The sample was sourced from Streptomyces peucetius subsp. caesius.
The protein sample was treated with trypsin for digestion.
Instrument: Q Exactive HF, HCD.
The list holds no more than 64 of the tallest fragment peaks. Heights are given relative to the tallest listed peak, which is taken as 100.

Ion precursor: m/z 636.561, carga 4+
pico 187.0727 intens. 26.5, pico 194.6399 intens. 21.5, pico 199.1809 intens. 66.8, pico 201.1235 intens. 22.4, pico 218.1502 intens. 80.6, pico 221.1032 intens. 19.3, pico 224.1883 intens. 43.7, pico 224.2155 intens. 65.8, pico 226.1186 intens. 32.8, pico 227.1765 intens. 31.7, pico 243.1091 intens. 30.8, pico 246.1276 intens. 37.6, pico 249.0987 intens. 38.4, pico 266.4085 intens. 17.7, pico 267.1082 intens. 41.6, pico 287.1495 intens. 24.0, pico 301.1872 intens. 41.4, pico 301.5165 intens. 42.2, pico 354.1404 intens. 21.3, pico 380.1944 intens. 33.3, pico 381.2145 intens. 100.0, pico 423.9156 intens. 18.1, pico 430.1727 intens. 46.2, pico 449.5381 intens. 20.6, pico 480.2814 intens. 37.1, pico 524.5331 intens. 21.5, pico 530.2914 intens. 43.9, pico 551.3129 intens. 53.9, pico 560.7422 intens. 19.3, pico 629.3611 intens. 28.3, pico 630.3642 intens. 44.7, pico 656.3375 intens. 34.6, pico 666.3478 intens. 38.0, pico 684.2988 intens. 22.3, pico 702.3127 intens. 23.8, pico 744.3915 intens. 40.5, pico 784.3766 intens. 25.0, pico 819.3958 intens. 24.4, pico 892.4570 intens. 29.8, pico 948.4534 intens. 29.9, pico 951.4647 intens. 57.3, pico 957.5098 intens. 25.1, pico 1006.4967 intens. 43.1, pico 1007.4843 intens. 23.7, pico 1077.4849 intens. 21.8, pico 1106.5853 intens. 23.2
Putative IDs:
1. LLEHYYEEC(cam)LNKGDLDAVYAK (prob. 0.99)
Modifications: carbamidomethylation on C9
Formula: C114H171N27O37S
Monoisotopic mass: 2542.2050 Da
Intensity explained: 41%
Bonds covered: 11 of 20
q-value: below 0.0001
Interpreted peaks: 381.2145 [y3], 218.1502 [y2], 199.1809 [a2], 951.4647 [y9], 551.3129 [y5], 430.1727 [int(EHY)], 666.3478 [y6], 480.2814 [y4], 656.3375 [b5], 380.1944 [int(LEH)], 227.1765 [b2], 948.4534 [b7], 819.3958 [b6], 201.1235 [y2-NH3], 1077.4849 [b8]
Probable co-eluting peptide: SLEENQVVNFDVTQGPK, charge 3, m/z 635.32; its peaks: 301.1872 [y3], 530.2914 [y5], 629.3611 [y6], 744.3915 [y7]